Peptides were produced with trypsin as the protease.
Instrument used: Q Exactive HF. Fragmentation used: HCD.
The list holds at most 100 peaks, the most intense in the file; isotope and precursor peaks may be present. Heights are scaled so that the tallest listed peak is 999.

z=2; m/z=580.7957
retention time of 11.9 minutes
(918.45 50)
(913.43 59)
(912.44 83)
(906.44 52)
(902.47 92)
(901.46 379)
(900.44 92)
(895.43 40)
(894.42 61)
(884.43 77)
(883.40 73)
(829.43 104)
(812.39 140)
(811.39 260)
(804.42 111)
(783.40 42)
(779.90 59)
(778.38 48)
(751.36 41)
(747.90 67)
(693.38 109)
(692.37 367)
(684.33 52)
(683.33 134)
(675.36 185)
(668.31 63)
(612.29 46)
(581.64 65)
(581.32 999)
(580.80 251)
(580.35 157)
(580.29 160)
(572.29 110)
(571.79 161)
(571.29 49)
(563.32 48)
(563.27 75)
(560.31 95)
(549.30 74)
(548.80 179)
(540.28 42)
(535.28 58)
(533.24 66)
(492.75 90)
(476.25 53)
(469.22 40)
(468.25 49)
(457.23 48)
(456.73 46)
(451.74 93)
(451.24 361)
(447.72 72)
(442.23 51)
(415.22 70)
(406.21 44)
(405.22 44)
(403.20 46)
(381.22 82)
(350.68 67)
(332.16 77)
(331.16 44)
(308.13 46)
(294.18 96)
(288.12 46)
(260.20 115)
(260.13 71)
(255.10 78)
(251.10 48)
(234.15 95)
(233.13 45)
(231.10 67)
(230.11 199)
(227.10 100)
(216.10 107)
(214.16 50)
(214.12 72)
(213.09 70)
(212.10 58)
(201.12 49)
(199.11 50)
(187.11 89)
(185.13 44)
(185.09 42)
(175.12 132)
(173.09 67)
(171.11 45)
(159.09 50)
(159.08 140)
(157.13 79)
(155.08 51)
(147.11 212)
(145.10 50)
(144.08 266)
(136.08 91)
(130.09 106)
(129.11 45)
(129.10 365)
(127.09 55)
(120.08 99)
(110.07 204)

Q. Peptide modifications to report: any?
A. Nope.

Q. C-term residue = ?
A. K = lysine.

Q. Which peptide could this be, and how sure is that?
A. TGTPESIEQAK
Conf.: 0.99

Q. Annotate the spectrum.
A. y1 +K at 147.11, y6 at 675.36, y7 +E at 804.42, y8 +P at 901.46, y8^2 at 451.24, b2 +TG at 159.08, b3 +T at 260.13, y1-H2O at 129.10, y1-NH3 at 130.09, y2-NH3 at 201.12, y8-NH3 at 884.43, y8-H2O^2 at 442.23, y9-H2O^2 at 492.75, parent-H2O^2 at 571.79, parent^2 at 580.80, y8^2 13C at 451.74, parent-H2O^2 13C at 572.29, y8 13C at 902.47

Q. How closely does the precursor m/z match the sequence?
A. We calculate m/z 580.7933, so the error is +4.1 ppm.

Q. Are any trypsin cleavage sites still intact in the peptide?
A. Missed sites: 0.